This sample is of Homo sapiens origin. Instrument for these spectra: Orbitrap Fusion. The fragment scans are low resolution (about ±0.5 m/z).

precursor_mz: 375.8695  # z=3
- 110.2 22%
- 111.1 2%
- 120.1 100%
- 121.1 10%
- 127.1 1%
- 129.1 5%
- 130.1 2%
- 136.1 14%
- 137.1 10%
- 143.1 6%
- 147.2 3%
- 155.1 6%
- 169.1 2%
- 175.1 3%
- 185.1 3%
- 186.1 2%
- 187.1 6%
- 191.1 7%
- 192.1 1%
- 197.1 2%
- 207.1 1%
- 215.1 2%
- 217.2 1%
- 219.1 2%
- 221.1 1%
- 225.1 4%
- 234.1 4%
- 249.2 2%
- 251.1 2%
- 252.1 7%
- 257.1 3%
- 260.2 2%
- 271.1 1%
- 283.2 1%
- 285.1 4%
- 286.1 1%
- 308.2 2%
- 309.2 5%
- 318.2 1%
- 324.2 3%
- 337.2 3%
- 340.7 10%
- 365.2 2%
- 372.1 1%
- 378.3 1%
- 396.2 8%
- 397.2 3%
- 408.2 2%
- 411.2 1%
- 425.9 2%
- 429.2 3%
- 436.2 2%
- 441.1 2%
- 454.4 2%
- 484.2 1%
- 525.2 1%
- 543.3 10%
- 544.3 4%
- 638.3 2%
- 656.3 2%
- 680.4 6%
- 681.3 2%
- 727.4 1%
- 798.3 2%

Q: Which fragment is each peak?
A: 155.1 [y1 +K(+8.01)]; 252.1 [y2 +P]; 309.2 [y3 +G]; 396.2 [y4 +S]; 543.3 [y5 +F]; 680.4 [y6 +H]; 340.7 [y6++]; 454.4 [y9++ +GGL]; 219.1 [b2 +FA]; 234.1 [y2-H2O]; 191.1 [a2]; 110.2 [imm H]; 120.1 [imm F]; 544.3 [y5 isotope]; 681.3 [y6 isotope]

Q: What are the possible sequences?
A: FAGGLHFSGPK(+8.01)
P(correct): 99%

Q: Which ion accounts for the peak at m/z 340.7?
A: The ion y6++ accounts for m/z 340.7: the last 6 residues (HFSGPK), charge 2+.

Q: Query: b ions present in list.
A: b2.

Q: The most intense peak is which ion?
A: Assignment for m/z 120.1: imm F, i.e. the immonium ion of phenylalanine.

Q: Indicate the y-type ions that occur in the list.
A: y1, y2, y3, y4, y5, y6 and y9.